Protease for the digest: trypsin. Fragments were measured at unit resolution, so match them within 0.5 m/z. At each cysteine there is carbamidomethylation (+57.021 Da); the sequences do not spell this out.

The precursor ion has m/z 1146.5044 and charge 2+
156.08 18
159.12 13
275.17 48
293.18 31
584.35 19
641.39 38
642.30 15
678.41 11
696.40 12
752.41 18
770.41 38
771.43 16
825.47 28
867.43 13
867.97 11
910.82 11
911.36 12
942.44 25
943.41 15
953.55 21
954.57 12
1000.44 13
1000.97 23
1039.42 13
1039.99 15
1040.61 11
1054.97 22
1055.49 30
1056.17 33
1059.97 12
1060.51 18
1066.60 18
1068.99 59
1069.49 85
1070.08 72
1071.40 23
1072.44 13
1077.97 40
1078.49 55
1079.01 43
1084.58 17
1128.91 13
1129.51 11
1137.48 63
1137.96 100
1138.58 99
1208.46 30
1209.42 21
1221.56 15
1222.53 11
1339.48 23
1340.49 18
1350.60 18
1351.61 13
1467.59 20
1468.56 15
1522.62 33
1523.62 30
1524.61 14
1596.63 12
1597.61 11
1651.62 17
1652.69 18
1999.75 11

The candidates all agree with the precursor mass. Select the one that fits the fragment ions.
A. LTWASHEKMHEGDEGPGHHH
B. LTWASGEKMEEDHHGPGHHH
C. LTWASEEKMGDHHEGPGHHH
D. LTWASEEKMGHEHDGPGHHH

The answer is LTWASHEKMHEGDEGPGHHH, option A. Count the b and y ions that match: 25 for A, 11 for B, 13 for C and 11 for D.

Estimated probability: 0.99
Assigned peaks: 1137.96 (p-H2O++), 1068.99 (b19++), 275.17 (y2-H2O), 770.41 (y7), 641.39 (y6), 1522.62 (b13), 293.18 (y2), 1523.62 (b13 M+1), 1208.46 (y11), 825.47 (b7), 942.44 (y9), 1071.40 (y10), 1339.48 (y12), 953.55 (b8), 1209.42 (y11 M+1), 1467.59 (y13), 584.35 (y5), 156.08 (y1), 1066.60 (b9-H2O), 1652.69 (b14 M+1), 1340.49 (y12 M+1), 752.41 (y7-H2O), 1350.60 (b11), 1084.58 (b9), 1651.62 (b14), 771.43 (y7 M+1), 1468.56 (y13 M+1), 943.41 (y9 M+1), 642.30 (y6 M+1), 1221.56 (b10), 867.43 (y8-H2O or y15++), 1351.61 (b11 M+1), 1000.44 (b18++), 1072.44 (y10 M+1), 1039.42 (y18++), 159.12 (immonium W), 1596.63 (y14), 696.40 (b6), 954.57 (b8 M+1), 1597.61 (y14 M+1), 678.41 (b6-H2O), 1222.53 (b10 M+1)